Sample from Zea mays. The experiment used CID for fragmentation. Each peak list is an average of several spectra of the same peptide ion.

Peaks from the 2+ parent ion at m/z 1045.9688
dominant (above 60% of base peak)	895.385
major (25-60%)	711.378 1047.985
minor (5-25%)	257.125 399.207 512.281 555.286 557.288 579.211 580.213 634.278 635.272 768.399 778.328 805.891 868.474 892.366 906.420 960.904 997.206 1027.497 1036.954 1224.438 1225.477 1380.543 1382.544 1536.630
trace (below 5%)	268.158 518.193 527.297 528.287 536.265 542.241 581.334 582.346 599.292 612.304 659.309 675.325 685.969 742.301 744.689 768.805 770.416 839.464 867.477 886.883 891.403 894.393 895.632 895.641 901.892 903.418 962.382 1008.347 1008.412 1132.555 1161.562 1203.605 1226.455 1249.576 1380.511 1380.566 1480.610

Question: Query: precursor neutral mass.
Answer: 2089.923 Da, from (m/z − 1.00728) × 2.

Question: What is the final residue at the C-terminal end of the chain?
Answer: Arginine, written R.

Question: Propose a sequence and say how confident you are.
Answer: AVMPGVGVGVC(+57.02)GDDVVDC(+57.02)ER, near certain

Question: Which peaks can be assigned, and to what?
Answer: {"399.207": "b4", "527.297": "a6", "555.286": "b6", "579.211": "y4", "612.304": "b7", "711.378": "b8", "768.399": "b9", "768.805": "y14^2", "839.464": "a10", "867.477": "b10", "886.883": "y17-NH3^2", "892.366": "y7", "895.385": "y17^2", "960.904": "y18^2", "1027.497": "b11", "1036.954": "precursor-H2O^2", "1224.438": "y10", "1380.543": "y12", "1536.630": "y14"}

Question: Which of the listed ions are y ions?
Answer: y4, y7, y10, y12, y14, y17 and y18.

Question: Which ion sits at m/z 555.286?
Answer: That's b6 at m/z 555.286, in other words the first 6 residues (AVMPGV), charge 1+.